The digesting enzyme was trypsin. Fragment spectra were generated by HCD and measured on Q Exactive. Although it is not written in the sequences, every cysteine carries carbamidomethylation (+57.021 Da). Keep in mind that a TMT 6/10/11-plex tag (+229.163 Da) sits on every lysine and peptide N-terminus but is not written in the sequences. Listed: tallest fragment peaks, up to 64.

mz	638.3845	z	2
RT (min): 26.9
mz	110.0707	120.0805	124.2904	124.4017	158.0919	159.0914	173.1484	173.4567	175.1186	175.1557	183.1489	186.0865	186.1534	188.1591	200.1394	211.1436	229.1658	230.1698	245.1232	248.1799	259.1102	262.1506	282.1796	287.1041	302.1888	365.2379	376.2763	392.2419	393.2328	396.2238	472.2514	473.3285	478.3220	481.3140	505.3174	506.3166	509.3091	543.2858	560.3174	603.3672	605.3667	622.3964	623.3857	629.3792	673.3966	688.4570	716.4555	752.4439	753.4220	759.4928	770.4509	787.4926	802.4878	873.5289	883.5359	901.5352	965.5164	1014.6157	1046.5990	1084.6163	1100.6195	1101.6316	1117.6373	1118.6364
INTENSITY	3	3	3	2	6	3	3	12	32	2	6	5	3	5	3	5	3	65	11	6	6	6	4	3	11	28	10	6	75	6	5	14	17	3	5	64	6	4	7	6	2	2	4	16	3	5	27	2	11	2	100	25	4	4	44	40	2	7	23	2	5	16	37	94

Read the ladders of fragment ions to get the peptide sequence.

The neutral mass calculated from the precursor m/z 638.3845 and charge 2+ is 1274.754 Da.

Here is the y series, read from the C-terminus and starting from water plus a proton (19.018):
y1 175.1186: +156.1008 = R
y2 262.1506: +87.0320 = S
y(n) 560.3174: +298.1668 = a gap, not read here
y(n) 673.3966: +113.0792 = L/I
y(n) 770.4509: +97.0543 = P
y(n) 883.5359: +113.0850 = L/I
From: last y ion; to: whole peptide (MH+); difference: 392.23 = Y with the terminal +229.16

Reading from the N-terminal end, the b series starts at a proton (1.007):
b1 393.2328: +392.2255 = Y with the terminal +229.16
b2 506.3166: +113.0838 = L/I
b3 603.3672: +97.0506 = P
b4 716.4555: +113.0883 = L/I
b5 787.4926: +71.0371 = A
b6 901.5352: +114.0426 = N
b7 1014.6157: +113.0805 = L/I
Remainder from the last b ion to MH+ minus water: 243.14 = a mass that would fit R + S

Answer: the peptide is YLPIANISR, with calculated mass 1274.755 Da. Caveat: nothing in these steps tells L from I.

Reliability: 99%
Explained peaks:
y1-NH3+ 158.09
y1+ 175.12
int(LP-CO) 183.15
int(AN) 186.09
int(LP) 211.14
cleaved tag 230.17
y2-NH3+ 245.12
y2+ 262.15
int(PIA) 282.18
a1+ 365.24
b1+ 393.23
int(PIAN) 396.22
y4-NH3+ 472.25
a2+ 478.32
b2+ 506.32
int(PIANI) 509.31
y5-NH3+ 543.29
y5+ 560.32
b3+ 603.37
precursor-H2O++ 629.38
y6+ 673.40
a4+ 688.46
b4+ 716.46
y7-H2O+ 752.44
y7-NH3+ 753.42
a5+ 759.49
y7+ 770.45
b5+ 787.49
y8+ 883.54
b6+ 901.54
b7+ 1014.62
b8-NH3+ 1084.62